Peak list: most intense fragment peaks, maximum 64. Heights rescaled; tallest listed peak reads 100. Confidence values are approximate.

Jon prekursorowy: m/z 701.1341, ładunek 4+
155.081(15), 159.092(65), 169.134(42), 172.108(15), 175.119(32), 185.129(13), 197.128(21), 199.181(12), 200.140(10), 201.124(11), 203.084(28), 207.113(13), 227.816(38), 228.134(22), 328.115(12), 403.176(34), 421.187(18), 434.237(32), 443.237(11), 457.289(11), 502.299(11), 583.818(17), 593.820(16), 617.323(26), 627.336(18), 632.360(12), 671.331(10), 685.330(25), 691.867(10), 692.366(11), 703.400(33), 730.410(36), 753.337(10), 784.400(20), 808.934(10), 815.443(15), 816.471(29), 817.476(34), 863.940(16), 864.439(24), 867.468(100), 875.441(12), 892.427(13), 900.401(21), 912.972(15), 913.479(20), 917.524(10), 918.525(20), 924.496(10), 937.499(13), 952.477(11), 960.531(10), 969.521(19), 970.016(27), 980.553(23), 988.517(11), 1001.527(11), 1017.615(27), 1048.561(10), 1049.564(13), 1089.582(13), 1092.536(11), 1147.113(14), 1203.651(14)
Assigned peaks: 172.108 [a2]; 912.972 [y15(2+)]; 913.479 [y15(2+) M+1]; 969.521 [y16(2+)]; 970.016 [y16(2+) M+1]; 1147.113 [y20(2+)]; 1203.651 [y21(2+)]
Sequence: QAPVLAANVLAALRGETEFKQYFHK, 60% or something unlisted, 40%

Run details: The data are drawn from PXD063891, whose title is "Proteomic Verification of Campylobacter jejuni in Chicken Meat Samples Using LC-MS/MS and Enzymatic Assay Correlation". Bacterial colonies isolated from retail chicken meat, screened with a chromogenic hippuricase assay for Campylobacter jejuni, were analysed by shotgun proteomics to verify species identity. Isolates with both positive and negative enzymatic results were included. Conditions of this sample: material: bacterial colonies isolated from retail chicken meat; medium: selective agar, microaerobic, 37 °C; extract: whole-cell lysate, in-gel trypsin digest. The sample was digested using trypsin. Acquired on Orbitrap Exploris 240.